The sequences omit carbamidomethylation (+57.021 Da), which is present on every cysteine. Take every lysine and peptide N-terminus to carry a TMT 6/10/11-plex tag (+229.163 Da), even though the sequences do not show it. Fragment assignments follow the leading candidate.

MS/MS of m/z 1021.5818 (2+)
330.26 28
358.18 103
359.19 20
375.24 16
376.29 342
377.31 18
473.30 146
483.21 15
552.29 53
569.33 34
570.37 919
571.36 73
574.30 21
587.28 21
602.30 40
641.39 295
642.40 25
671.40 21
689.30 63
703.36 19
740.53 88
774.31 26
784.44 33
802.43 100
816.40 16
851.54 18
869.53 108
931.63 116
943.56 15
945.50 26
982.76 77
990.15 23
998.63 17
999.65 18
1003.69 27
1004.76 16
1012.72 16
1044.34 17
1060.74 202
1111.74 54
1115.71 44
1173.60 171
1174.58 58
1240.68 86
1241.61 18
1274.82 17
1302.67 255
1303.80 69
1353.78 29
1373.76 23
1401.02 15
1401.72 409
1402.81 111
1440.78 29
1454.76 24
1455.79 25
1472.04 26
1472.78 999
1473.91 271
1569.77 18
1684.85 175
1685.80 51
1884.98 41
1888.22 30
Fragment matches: [(376.29, "y1"), (473.30, "y2"), (570.37, "y3"), (641.39, "y4"), (740.53, "y5"), (869.53, "y6"), (1111.74, "y8"), (1240.68, "y9"), (1353.78, "y10"), (1440.78, "y11"), (1684.85, "y13"), (358.18, "b1"), (602.30, "b3"), (689.30, "b4"), (802.43, "b5"), (931.63, "b6"), (1173.60, "b8"), (1302.67, "b9"), (1401.72, "b10"), (1472.78, "b11"), (552.29, "y3-H2O"), (851.54, "y6-H2O"), (671.40, "b4-H2O"), (784.44, "b5-H2O"), (1454.76, "b11-H2O"), (1455.79, "b11-NH3"), (330.26, "a1"), (574.30, "a3"), (774.31, "a5"), (1373.76, "a10"), (377.31, "y1 isotope"), (571.36, "y3 isotope"), (642.40, "y4 isotope"), (1174.58, "b8 isotope"), (1241.61, "y9 isotope"), (1303.80, "b9 isotope"), (1402.81, "b10 isotope"), (1473.91, "b11 isotope"), (1685.80, "y13 isotope")]
Call: QPFSIEEIEVAPPK
Confidence in the match: very strong, 99%
Chemical formula: C89[13C]8H154N18[15N]2O27; Error: -0.5 ppm; Share of listed intensity explained: 87%; Bond coverage: 11 of 13; Residues whose order the peaks leave open: P2-F3, E7-I8

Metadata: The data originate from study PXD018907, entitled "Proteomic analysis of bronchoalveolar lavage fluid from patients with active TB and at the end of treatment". Sample source (organism): Homo sapiens. Sample details: material: bronchoalveolar lavage fluid supernatant; mixed groups: active TB pretreatment and end of treatment in one TMT set; extract: albumin and IgG depleted, C18 StageTip fractionated peptides; fraction: fraction 3. Digested with trypsin. The measurements used Orbitrap Fusion Lumos as the mass spectrometer and CID for fragmentation. Low-resolution MS/MS; allow 0.5 m/z on fragment masses.